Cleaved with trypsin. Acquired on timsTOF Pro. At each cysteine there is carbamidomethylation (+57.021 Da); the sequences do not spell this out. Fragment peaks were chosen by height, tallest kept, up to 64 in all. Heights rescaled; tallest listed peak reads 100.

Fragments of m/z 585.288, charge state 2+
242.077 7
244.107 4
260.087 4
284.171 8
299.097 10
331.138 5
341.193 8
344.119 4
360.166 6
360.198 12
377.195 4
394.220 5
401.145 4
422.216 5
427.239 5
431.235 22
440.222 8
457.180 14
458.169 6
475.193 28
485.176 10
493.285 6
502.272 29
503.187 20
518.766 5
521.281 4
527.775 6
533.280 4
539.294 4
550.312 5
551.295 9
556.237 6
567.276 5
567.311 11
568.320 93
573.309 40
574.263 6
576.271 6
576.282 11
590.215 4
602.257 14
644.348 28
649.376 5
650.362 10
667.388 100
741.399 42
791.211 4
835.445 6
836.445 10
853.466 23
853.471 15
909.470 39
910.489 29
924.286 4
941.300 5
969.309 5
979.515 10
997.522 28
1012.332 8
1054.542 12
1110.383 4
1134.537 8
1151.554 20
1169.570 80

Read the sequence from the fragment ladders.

The precursor m/z of 585.288 at charge 2+ translates to a neutral mass of 1168.561 Da.

y series | from C-terminus | start H2O + H+ (19.018):
y2 284.171: +265.153 = a gap (could be H + K, in either order)
y3 341.193: +57.022 = G
y5 568.320: +227.127 = a gap (could be A + R, or L/I + N, or Q + V, in either order)
y6 667.388: +99.068 = V
y7 853.466: +186.078 = W
y8 910.489: +57.023 = G
y9 997.522: +87.033 = S
y10 1054.542: +57.020 = G
Going from the last y ion to the whole peptide (MH+): 115.03 = D

b ladder from the N-terminus, baseline proton = 1.007:
b? 260.087: +259.080 = a gap (could be C(+57.02) + V, or M + Q, in either order)
b? 503.187: +243.100 = a gap (could be D + Q, or E + N, or G + W, in either order)
b? 602.257: +99.070 = V

So far the sequence reads DGSGWV[227.127 Da]G[265.153 Da], with masses in place of the unread parts.

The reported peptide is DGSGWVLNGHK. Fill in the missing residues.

The gap of 227.127 is LN, calculated 227.127.
The gap of 265.153 is HK, calculated 265.154.
Whole peptide: calculated 1168.563 Da, measured 1168.561.

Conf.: confident, 99%
Assigned peaks: 242.077: b3-H2O | 244.107: int GW | 260.087: b3 | 284.171: y2 | 299.097: b4-H2O | 331.138: int SGW | 341.193: y3 | 422.216: int LNGH | 427.239: y7(2+) | 475.193: a5 | 485.176: b5-H2O | 503.187: b5 | 518.766: y10-H2O(2+) | 527.775: y10(2+) | 551.295: y5-NH3 | 568.320: y5 | 574.263: a6 | 576.282: precursor-H2O(2+) | 602.257: b6 | 650.362: y6-NH3 | 667.388: y6 | 836.445: y7-NH3 | 853.466: y7 | 910.489: y8 | 979.515: y9-H2O | 997.522: y9 | 1054.542: y10 | 1169.570: precursor